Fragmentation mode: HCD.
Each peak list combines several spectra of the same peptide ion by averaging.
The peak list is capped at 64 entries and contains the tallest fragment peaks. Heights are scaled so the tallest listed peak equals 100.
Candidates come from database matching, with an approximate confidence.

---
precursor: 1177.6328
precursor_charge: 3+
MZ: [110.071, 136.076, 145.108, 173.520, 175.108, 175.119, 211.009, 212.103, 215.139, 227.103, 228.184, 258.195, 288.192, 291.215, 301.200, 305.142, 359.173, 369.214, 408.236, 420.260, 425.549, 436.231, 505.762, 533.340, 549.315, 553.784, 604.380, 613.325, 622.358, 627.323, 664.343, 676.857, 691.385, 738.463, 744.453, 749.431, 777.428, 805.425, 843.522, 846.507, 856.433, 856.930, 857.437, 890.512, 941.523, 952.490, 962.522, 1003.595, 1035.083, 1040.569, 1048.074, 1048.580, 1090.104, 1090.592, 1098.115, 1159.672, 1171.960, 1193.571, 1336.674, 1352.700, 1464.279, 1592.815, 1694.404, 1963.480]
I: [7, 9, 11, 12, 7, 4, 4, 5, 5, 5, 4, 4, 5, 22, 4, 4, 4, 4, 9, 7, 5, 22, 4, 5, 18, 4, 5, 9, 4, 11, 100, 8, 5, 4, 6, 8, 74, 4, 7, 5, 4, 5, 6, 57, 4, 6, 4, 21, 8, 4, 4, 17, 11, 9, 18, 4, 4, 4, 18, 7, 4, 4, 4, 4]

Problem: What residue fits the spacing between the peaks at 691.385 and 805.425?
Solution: The distance between the peaks is 114.040, which fits the residue mass of asparagine (N), 114.043.

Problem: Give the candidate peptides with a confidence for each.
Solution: [iTRAQ4plex]-C[Carbamidomethyl]K[iTRAQ4plex]NNFGPFVPNFLK[iTRAQ4plex]VPYDDLEALEK[iTRAQ4plex] 0.99

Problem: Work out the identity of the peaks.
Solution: 291.215 is y1; 420.260 is y2; 533.340 is y3; 604.380 is y4; 846.507 is y6; 1336.674 is y10; 1090.104 is y16^2; 305.142 is b1; 691.385 is b3; 805.425 is b4; 952.490 is b5; 553.784 is b7^2; 627.323 is b8^2; 1352.700 is b9; 676.857 is b9^2; 1048.580 is b14^2; 1098.115 is b15^2; 1464.279 is b21^2; 777.428 is a4; 1171.960 is precursor-NH3^3; 359.173 is internal PNF; 744.453 is internal PNFLK[iTRAQ4plex]; 843.522 is internal PNFLK[iTRAQ4plex]V; 136.076 is Y immonium; 145.108 is whole tag; 1090.592 is y16^2 13C

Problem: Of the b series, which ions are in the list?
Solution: b1, b3, b4, b5, b7, b8, b9, b14, b15 and b21.

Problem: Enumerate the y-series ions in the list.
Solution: y1, y2, y3, y4, y6, y10 and y16.

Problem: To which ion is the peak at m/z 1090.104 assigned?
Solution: The annotation at m/z 1090.104 is y16^2, which stands for the last 16 residues (PNFLKVPYDDLEALEK), charge 2+.